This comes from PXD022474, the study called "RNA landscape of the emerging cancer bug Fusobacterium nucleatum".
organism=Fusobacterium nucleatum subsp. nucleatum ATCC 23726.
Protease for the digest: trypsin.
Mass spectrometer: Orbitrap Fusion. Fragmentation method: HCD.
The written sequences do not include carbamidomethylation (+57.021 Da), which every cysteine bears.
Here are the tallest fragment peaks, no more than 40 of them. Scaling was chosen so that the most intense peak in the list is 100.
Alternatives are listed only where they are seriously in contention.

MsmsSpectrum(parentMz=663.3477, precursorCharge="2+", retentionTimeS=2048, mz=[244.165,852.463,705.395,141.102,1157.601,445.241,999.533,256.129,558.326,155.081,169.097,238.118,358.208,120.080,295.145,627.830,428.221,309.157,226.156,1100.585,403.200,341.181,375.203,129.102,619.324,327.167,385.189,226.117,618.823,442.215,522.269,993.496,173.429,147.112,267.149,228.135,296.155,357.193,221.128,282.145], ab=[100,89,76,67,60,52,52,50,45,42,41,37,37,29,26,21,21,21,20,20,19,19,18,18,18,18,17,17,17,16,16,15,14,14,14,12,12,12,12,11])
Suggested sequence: APGTFFFLSNPK 0.99
Modified residues: none; Monoisotopic mass: 1324.6816 Da; Share of listed intensity explained: 87%; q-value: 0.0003; Protein's organism: Fusobacterium nucleatum; Measured neutral mass: 1324.681 Da
Fragment assignments: y1 +K (147.112), y2 +P (244.165), y3 +N (358.208), y4 +S (445.241), y5 +L (558.326), y6 +F (705.395), y7 +F (852.463), y8 +F (999.533), y9 +T (1100.585), y10 +G (1157.601), y11(2+) +P (627.830), b2 +AP (169.097), b3 +G (226.117), b4 +T (327.167), y1-H2O (129.102), y2-H2O (226.156), y3-NH3 (341.181), y11-H2O(2+) (618.823), b4-H2O (309.157), a2 (141.102), internal PG (155.081), internal PGT-H2O (238.118), internal PGT (256.129), internal FF-CO (267.149), internal FF (295.145), internal PGTF (403.200), internal FFF (442.215), Imm-F (120.080), y11-H2O(2+)+i (619.324)